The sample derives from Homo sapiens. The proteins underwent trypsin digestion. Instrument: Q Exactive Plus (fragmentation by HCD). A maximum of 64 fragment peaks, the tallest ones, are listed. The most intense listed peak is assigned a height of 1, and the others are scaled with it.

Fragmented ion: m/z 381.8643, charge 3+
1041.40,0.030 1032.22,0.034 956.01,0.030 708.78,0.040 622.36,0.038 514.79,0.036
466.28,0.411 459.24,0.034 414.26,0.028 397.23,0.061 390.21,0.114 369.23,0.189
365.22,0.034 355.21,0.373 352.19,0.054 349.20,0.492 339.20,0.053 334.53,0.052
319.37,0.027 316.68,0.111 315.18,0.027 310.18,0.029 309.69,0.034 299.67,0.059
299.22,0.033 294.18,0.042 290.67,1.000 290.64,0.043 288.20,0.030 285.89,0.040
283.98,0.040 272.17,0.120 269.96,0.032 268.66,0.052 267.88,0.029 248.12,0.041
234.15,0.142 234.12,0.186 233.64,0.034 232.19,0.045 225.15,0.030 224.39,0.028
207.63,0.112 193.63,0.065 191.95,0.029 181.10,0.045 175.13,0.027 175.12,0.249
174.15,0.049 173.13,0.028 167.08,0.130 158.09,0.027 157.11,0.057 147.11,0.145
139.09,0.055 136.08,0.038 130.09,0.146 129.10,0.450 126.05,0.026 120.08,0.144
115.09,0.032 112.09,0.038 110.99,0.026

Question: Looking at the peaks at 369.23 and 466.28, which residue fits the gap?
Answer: The observed gap, 97.05, agrees with the residue mass of proline (P), 97.05.

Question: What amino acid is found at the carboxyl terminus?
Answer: Arginine, written R.

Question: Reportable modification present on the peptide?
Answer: Yes, namely phosphorylation on S5.

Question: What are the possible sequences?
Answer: {"RRTPS(ph)PPPR": 0.99}

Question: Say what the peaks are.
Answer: 175.12 y1, 272.17 y2, 369.23 y3, 466.28 y4, 233.64 y4 2+, 157.11 b2 2+, 414.26 b3, 207.63 b3 2+, 158.09 y1-NH3, 352.19 y3-NH3, 316.68 y6-H3PO4 2+, 397.23 b3-NH3, 290.67 b5-H3PO4 2+, 339.20 b6-H3PO4 2+, 349.20 p-H3PO4 3+, 355.21 int(RTP), 112.09 imm. R-NH3

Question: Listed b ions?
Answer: b2 and b3.

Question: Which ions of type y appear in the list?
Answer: y1, y2, y3 and y4.

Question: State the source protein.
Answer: Serine/arginine repetitive matrix protein 1 (SRRM1, Q8IYB3), residues 579 to 587.

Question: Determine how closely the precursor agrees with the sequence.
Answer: Compared with the calculated m/z (381.8643), the error amounts to +0.1 ppm.